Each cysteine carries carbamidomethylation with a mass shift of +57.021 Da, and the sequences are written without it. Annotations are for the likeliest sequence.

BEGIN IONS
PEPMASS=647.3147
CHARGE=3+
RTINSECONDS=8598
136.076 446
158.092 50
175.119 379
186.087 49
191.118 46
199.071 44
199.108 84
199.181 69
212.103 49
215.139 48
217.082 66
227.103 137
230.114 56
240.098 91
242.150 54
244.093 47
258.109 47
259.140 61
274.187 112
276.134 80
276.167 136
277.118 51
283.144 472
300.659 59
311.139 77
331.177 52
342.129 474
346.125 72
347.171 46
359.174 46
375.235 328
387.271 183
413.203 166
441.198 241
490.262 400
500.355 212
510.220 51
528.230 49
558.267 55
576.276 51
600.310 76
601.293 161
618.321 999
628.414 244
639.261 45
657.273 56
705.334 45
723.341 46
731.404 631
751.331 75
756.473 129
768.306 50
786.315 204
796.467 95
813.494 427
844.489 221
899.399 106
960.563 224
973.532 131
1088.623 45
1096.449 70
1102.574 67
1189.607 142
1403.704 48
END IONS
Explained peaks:
175.12 y1+ +R
276.17 y2+ +T
375.24 y3+ +V
490.26 y4+ +D
618.32 y5+ +Q
731.40 y6+ +I
844.49 y7+ +L
973.53 y8+ +E
1102.57 y9+ +E
1189.61 y10+ +S
1403.70 y12+ +DV
311.14 b2+ +FY
751.33 b6+
1096.45 b9+ +SEE
158.09 y1-NH3+
259.14 y2-NH3+
600.31 y5-H2O+
601.29 y5-NH3+
300.66 y5-H2O++
283.14 a2+
199.07 internal SE-H2O
199.11 internal PE-CO
217.08 internal SE
227.10 internal PE
242.15 internal IQ
244.09 internal QD
342.13 internal PED
346.13 internal SEE
441.20 internal PEDV
528.23 internal PEDVS
657.27 internal PEDVSE
136.08 Y immonium
Candidate peptides:
1. FYPEDVSEELIQDVTR, secure
Modifications: none | Formula: C86H130N20O31 | Monoisotopic mass: 1938.9211 Da | Precursor mass error: +0.6 ppm | Protein match: Ezrin a (ezra, A0A8C4NRF9) | Residues: 109-124 | Taxon: Dicentrarchus labrax | Observed mass: 1938.922 Da | Order taken from the database: F1-Y2, P3-E4, D5-V6

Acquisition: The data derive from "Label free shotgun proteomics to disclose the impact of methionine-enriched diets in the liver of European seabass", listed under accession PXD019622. In terms of species, the sample is from Dicentrarchus labrax. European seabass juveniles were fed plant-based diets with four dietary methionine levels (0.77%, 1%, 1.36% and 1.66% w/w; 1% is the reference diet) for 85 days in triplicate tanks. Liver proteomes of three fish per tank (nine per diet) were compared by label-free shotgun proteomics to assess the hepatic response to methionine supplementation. Sample conditions: material: liver; time: 85 days of feeding. The digest was prepared with trypsin. Spectra from Q Exactive.